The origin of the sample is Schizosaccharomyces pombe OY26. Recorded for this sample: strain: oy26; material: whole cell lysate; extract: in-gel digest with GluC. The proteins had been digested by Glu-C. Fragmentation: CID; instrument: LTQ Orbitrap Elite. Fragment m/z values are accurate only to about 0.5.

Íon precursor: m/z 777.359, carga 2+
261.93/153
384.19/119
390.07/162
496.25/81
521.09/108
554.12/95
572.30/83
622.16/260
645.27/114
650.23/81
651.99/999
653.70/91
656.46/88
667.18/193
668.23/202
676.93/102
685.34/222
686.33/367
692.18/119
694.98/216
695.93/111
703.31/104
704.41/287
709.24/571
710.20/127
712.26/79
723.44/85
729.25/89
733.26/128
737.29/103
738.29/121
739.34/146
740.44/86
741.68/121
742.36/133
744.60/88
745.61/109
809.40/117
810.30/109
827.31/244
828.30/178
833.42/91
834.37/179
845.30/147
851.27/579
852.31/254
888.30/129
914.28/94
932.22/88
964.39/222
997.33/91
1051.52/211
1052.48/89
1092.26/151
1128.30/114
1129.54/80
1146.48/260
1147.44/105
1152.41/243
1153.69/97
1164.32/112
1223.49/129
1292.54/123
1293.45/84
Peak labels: 261.93 is y2, 390.07 is y3, 521.09 is y4, 622.16 is y5, 709.24 is y6, 851.27 is y8, 964.39 is y9, 1051.52 is y10, 1152.41 is y11, 1223.49 is y12, 703.31 is b7, 845.30 is b9, 1164.32 is b12, 1292.54 is b13, 692.18 is y6-NH3, 827.31 is b9-H2O, 914.28 is b10-H2O, 1146.48 is b12-H2O, 710.20 is y6 isotope, 852.31 is y8 isotope, 1052.48 is y10 isotope, 1147.44 is b12-H2O isotope, 1293.45 is b13 isotope
Putative IDs:
1. DNTATSIAASTMKNE (0.99)
Chemical formula: C61H104N18O27S
Theoretical neutral mass: 1552.7039 Da
Share of listed intensity explained: 42%
Backbone bonds with an ion: 10 of 14
Protein match: Probable UTP--glucose-1-phosphate uridylyltransferase (fyu1, P78811)
Observed mass: 1552.703 Da
Termini: one end was not made by the enzyme